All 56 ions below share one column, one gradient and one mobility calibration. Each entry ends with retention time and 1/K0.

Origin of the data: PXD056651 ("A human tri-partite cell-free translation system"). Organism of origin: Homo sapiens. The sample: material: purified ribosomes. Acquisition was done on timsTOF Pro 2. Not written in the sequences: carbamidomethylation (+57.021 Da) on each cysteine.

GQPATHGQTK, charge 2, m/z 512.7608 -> 1/K0 0.816, RT 1.9 min
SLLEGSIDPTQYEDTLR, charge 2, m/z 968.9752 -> 1/K0 1.121, RT 85.2 min
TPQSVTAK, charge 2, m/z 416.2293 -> 1/K0 0.734, RT 9.8 min
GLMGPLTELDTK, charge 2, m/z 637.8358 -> 1/K0 0.920, RT 78.2 min
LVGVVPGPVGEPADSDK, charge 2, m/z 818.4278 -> 1/K0 1.048, RT 64.3 min
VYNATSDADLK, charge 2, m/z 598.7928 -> 1/K0 0.911, RT 27.4 min
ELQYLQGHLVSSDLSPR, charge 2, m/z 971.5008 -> 1/K0 1.161, RT 67.8 min
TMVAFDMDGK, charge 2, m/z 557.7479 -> 1/K0 0.860, RT 58.9 min
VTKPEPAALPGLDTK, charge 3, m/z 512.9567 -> 1/K0 0.739, RT 50.8 min
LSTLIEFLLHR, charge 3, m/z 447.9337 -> 1/K0 0.773, RT 103.3 min
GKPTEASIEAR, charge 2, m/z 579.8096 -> 1/K0 0.893, RT 14.3 min
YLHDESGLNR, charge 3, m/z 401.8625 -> 1/K0 0.732, RT 18.7 min
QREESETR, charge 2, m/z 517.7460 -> 1/K0 0.817, RT 1.4 min
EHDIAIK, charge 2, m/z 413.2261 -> 1/K0 0.762, RT 15.6 min
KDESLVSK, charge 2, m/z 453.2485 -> 1/K0 0.784, RT 10.3 min
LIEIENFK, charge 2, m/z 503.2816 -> 1/K0 0.825, RT 63.8 min
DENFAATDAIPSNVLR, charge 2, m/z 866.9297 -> 1/K0 1.072, RT 80.8 min
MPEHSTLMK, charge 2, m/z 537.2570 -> 1/K0 0.851, RT 19.9 min
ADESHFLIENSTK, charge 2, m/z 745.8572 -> 1/K0 1.026, RT 41.0 min
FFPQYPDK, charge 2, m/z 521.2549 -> 1/K0 0.820, RT 51.3 min
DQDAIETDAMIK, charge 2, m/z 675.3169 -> 1/K0 0.961, RT 53.9 min
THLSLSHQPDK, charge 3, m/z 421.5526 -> 1/K0 0.726, RT 14.1 min
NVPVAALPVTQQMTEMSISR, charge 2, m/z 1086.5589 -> 1/K0 1.202, RT 91.9 min
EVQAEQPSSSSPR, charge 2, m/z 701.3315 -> 1/K0 0.948, RT 14.9 min
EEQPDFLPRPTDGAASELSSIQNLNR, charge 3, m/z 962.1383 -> 1/K0 1.001, RT 84.7 min
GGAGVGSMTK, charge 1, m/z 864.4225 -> 1/K0 1.134, RT 14.2 min
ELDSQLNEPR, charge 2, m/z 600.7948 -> 1/K0 0.901, RT 31.7 min
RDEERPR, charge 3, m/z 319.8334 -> 1/K0 0.658, RT 2.7 min
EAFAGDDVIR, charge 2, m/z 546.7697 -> 1/K0 0.870, RT 47.8 min
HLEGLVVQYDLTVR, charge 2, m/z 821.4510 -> 1/K0 1.058, RT 75.2 min
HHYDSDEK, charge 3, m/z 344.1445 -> 1/K0 0.683, RT 1.1 min
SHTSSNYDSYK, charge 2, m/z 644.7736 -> 1/K0 0.901, RT 10.3 min
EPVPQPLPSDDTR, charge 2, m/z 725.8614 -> 1/K0 0.987, RT 45.8 min
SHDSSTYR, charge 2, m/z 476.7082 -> 1/K0 0.786, RT 5.0 min
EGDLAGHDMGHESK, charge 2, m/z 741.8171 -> 1/K0 0.968, RT 12.2 min
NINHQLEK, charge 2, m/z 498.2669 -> 1/K0 0.838, RT 10.3 min
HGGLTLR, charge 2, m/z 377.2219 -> 1/K0 0.750, RT 16.6 min
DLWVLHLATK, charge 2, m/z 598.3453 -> 1/K0 0.902, RT 89.8 min
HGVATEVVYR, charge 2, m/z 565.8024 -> 1/K0 0.869, RT 25.9 min
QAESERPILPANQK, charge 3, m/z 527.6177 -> 1/K0 0.837, RT 26.4 min
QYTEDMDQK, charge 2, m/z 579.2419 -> 1/K0 0.911, RT 16.5 min
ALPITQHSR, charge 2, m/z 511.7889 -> 1/K0 0.850, RT 19.8 min
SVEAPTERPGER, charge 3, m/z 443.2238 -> 1/K0 0.741, RT 16.6 min
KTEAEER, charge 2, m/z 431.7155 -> 1/K0 0.766, RT 0.1 min
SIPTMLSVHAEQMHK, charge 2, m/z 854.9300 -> 1/K0 1.131, RT 51.0 min
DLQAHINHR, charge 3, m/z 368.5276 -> 1/K0 0.676, RT 13.9 min
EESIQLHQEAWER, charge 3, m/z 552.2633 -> 1/K0 0.811, RT 46.0 min
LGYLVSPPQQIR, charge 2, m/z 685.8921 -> 1/K0 0.952, RT 68.2 min
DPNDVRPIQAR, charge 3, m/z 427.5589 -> 1/K0 0.688, RT 22.5 min
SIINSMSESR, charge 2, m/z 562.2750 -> 1/K0 0.875, RT 37.5 min
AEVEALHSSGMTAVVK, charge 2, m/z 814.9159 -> 1/K0 1.070, RT 47.1 min
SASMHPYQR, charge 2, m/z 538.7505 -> 1/K0 0.863, RT 11.0 min
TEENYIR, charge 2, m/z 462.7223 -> 1/K0 0.798, RT 27.7 min
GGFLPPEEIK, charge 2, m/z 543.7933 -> 1/K0 0.832, RT 62.0 min
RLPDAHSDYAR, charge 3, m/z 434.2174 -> 1/K0 0.800, RT 15.9 min
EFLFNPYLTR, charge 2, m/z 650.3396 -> 1/K0 0.951, RT 88.2 min